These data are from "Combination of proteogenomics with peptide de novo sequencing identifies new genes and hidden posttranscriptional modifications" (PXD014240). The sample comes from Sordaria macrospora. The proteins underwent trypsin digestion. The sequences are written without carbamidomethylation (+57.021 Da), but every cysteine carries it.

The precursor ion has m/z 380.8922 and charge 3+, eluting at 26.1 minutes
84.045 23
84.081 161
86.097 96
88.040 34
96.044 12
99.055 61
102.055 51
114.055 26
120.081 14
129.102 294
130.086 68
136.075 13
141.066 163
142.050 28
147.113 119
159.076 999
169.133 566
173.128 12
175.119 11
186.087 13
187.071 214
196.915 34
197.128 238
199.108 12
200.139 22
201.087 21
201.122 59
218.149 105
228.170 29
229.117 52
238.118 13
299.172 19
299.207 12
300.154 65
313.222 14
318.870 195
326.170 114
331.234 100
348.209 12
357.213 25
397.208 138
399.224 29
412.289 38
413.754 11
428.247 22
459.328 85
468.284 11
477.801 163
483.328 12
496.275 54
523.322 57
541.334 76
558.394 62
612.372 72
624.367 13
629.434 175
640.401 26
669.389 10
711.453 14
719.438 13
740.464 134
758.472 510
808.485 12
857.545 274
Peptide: DAPVEAVKIAK
ID confidence: 99%
Modified residues: none
Theoretical neutral mass: 1139.6550 Da
Protein match: Peptidyl-prolyl cis-trans isomerase (SMACR_07541, A0A8S8ZZB6)
Location: 182-192
Species: Sordaria macrospora
Neutral mass: 1139.655 Da
Order taken from the database: D1-A2
Assigned peaks: 147.113: y_1 | 218.149: y_2 | 331.234: y_3 | 459.328: y_4 | 558.394: y_5 | 629.434: y_6 | 758.472: y_7 | 857.545: y_8 | 477.801: y_9²⁺ | 318.870: y_9³⁺ | 187.071: b_2 | 129.102: y_1-H2O | 130.086: y_1-NH3 | 200.139: y_2-H2O | 201.122: y_2-NH3 | 313.222: y_3-H2O | 740.464: y_7-H2O | 397.208: b_8-NH3²⁺ | 88.040: a_1 | 159.076: a_2 | 169.133: internal PV-CO | 197.128: internal PV | 201.087: internal EA | 228.170: internal VK | 229.117: internal VE | 299.207: internal AVK | 300.154: internal VEA | 326.170: internal PVE | 399.224: internal VEAV | 412.289: internal AVKI | 428.247: internal EAVK | 496.275: internal PVEAV | 624.367: internal PVEAVK | 84.045: imm. E-H2O | 84.081: imm. K-NH3 | 86.097: imm. L/I | 102.055: imm. E